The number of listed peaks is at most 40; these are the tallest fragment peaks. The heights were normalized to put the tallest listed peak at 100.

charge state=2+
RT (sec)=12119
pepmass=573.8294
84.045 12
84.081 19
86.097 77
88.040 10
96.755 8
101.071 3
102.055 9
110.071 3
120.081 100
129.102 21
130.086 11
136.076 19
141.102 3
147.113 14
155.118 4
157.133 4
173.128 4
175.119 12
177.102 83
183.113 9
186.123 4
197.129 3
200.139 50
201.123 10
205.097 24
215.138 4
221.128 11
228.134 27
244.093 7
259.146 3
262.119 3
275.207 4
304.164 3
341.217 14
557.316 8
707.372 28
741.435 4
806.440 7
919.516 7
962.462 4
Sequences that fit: {"NILVPAFSASK": "90%"}
Precursor error: -0.2 ppm | Share of listed intensity explained: 58% | Backbone bonds with an ion: 4 of 10 | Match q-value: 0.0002 | Neutral mass: 1145.644 Da
Peaks accounted for:
- y1, 147.113
- y7, 707.372
- y8, 806.440
- y9, 919.516
- b2, 228.134
- b3, 341.217
- y1-H2O, 129.102
- y1-NH3, 130.086
- a2, 200.139
- VP internal, 197.129
- imm. K-NH3, 84.081
- imm. L/I, 86.097
- imm. F, 120.081

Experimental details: The biological source of the sample is Trichoplax sp. H2. Experimental condition: material: whole animals. The proteins underwent trypsin digestion. Fragmentation: HCD; instrument: Q Exactive.